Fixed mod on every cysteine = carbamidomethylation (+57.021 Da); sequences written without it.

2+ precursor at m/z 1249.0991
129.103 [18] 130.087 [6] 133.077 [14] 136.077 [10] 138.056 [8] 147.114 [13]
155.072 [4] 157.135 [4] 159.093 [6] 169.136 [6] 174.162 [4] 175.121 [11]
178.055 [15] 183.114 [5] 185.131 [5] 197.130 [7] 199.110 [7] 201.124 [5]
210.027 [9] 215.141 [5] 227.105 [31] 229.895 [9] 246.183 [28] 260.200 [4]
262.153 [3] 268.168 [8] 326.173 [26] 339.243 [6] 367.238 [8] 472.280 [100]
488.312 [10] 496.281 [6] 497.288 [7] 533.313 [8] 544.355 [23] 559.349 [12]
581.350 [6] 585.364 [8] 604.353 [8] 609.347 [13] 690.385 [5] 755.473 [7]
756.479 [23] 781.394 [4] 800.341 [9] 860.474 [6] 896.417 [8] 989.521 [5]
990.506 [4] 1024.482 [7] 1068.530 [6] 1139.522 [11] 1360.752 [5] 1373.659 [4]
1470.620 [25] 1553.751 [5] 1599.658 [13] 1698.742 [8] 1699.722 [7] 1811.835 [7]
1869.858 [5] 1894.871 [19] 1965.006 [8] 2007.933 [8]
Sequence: ALSSLHGDDQDSEDEVLTIPEVK
Estimated confidence: 0.99
Calculated monoisotopic mass: 2496.1868 Da
Precursor mass error: -1.2 ppm
Share of listed intensity explained: 50%
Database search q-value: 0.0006
Protein match: Cation-independent mannose-6-phosphate receptor (IGF2R, P11717)
Residues whose order the peaks leave open: A1-L2, S3-L5, G7-D8, S12-D14, I19-E21
What each peak is:
129.103 [18] [y1-H2O] 130.087 [6] [y1-NH3] 133.077 [14] [n/a] 136.077 [10] [n/a] 138.056 [8] [n/a] 147.114 [13] [y1]
155.072 [4] [n/a] 157.135 [4] [a2] 159.093 [6] [n/a] 169.136 [6] [n/a] 174.162 [4] [n/a] 175.121 [11] [n/a]
178.055 [15] [n/a] 183.114 [5] [n/a] 185.131 [5] [b2] 197.130 [7] [n/a] 199.110 [7] [n/a] 201.124 [5] [n/a]
210.027 [9] [n/a] 215.141 [5] [n/a] 227.105 [31] [n/a] 229.895 [9] [n/a] 246.183 [28] [y2] 260.200 [4] [n/a]
262.153 [3] [n/a] 268.168 [8] [n/a] 326.173 [26] [internal PEV] 339.243 [6] [n/a] 367.238 [8] [n/a] 472.280 [100] [b5]
488.312 [10] [n/a] 496.281 [6] [n/a] 497.288 [7] [n/a] 533.313 [8] [n/a] 544.355 [23] [n/a] 559.349 [12] [n/a]
581.350 [6] [a6] 585.364 [8] [y5] 604.353 [8] [n/a] 609.347 [13] [b6] 690.385 [5] [n/a] 755.473 [7] [n/a]
756.479 [23] [n/a] 781.394 [4] [b8] 800.341 [9] [b15(2+)] 860.474 [6] [n/a] 896.417 [8] [b9] 989.521 [5] [n/a]
990.506 [4] [n/a] 1024.482 [7] [b10] 1068.530 [6] [n/a] 1139.522 [11] [b11] 1360.752 [5] [n/a] 1373.659 [4] [n/a]
1470.620 [25] [b14] 1553.751 [5] [n/a] 1599.658 [13] [b15] 1698.742 [8] [b16] 1699.722 [7] [n/a] 1811.835 [7] [b17]
1869.858 [5] [n/a] 1894.871 [19] [b18-H2O] 1965.006 [8] [n/a] 2007.933 [8] [b19-H2O]

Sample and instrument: Origin (species): Homo sapiens. Experimental condition: strain: Jurkat clone E6-1; material: cells; medium: RPMI-1640 with 10% FBS. Proteolysis was carried out with trypsin. Measurements were performed with Q Exactive as the instrument. The software merged each recognised isotope cluster into one peak at charge 1.